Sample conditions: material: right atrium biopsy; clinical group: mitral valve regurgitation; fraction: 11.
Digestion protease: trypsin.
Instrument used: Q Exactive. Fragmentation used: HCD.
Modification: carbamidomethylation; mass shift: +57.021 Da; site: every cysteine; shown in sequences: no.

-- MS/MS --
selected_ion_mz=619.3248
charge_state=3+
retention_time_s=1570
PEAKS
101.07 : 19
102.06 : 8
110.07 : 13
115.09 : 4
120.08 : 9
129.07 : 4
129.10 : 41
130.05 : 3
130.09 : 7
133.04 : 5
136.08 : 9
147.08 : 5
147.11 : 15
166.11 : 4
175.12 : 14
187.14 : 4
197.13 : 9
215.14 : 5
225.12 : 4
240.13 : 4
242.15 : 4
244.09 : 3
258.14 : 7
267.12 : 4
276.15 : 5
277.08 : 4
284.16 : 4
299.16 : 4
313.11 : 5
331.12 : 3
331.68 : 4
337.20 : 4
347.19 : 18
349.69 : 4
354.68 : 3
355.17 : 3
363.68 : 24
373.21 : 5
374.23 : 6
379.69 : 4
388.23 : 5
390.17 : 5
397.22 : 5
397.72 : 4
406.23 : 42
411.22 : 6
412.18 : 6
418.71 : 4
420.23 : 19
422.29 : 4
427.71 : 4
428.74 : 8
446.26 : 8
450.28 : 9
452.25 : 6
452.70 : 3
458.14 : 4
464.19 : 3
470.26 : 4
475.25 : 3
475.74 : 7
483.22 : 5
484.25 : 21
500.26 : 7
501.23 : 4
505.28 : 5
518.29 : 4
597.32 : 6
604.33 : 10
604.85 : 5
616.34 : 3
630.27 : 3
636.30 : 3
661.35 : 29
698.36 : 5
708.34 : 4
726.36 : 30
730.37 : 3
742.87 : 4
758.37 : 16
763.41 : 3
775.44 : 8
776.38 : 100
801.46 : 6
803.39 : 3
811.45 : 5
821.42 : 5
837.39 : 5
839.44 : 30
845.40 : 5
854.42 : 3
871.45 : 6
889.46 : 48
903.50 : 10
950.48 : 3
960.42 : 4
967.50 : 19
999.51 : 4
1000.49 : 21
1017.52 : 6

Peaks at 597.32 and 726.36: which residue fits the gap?
The difference is 129.04, which corresponds to glutamate (E), residue mass 129.04.

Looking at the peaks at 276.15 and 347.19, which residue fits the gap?
The gap comes to 71.04. The residue that fits is alanine (A), residue mass 71.04.

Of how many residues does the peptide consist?
The peptide has 17 residues.

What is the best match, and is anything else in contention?
KAHIM[Oxidation]EIQLN[Deamidated]GGTVAEK
Match confidence: 0.99
Other possibilities: none

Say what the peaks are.
147.11	y1
276.15	y2
347.19	y3
446.26	y4
604.33	y6
661.35	y7
776.38	y8
889.46	y9
1017.52	y10
337.20	b3
450.28	b4
597.32	b5
299.16	b5^2
726.36	b6
363.68	b6^2
839.44	b7
420.23	b7^2
967.50	b8
484.25	b8^2
129.10	y1-H2O
130.09	y1-NH3
258.14	y2-H2O
758.37	y8-H2O
379.69	y8-H2O^2
871.45	y9-H2O
999.51	y10-H2O
1000.49	y10-NH3
500.26	y10-H2O^2
708.34	b6-H2O
354.68	b6-H2O^2
355.17	b6-NH3^2
775.44	b7-CH4SO
411.22	b7-H2O^2
903.50	b8-CH4SO
950.48	b8-NH3
475.25	b8-H2O^2
475.74	b8-NH3^2
422.29	a4
698.36	a6
811.45	a7
242.15	internal IQ
277.08	internal M[Oxidation]E
331.12	internal N[Deamidated]GGT
390.17	internal IM[Oxidation]E
470.26	internal IQLN[Deamidated]
101.07	imm. Q
102.06	imm. E
110.07	imm. H